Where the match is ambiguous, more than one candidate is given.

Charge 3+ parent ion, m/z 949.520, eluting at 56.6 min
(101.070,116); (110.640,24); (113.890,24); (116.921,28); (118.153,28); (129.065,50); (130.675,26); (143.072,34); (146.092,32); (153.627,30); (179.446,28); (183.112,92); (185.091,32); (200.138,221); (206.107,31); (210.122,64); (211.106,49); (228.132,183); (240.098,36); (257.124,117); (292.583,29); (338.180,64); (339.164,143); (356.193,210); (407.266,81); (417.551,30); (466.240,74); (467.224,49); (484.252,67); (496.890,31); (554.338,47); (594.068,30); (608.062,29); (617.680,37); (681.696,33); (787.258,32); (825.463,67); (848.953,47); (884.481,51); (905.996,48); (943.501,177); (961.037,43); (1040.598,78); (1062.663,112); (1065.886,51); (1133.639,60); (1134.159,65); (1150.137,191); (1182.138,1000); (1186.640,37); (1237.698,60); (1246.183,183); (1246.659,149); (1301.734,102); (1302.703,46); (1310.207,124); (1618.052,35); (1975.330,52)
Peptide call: QVQQPSVAQLRSTM[Oxidation]VDPAINLFFLK, 0.90
Mods: oxidation on M14
Explained intensity: 62%
Cleavages seen: 7 of 24
Protein match: Pre-mRNA-splicing regulator WTAP (WTAP, Q15007)
Protein positions: 99-123
Stretches of unproven order: Q1-V2, S6-L10, R11-L21, F23-K25
Annotated peaks:
- 1182.138: y21^2
- 200.138: a2
- 356.193: b3
- 228.132: b2
- 1246.183: y22^2
- 943.501: prec-H2O^3
- 339.164: b3-NH3
- 1310.207: y23^2
- 257.124: int. QQ
- 101.070: a1
- 407.266: y3
- 466.240: b4-H2O
- 484.252: b4
- 338.180: b3-H2O
- 210.122: b2-H2O
- 1133.639: y20^2
- 884.481: y15^2
- 211.106: b2-NH3
- 467.224: b4-NH3
- 554.338: y4
- 185.091: int. PS

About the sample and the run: The sample originates from Homo sapiens. The digesting enzyme was trypsin. Fragmentation used: HCD.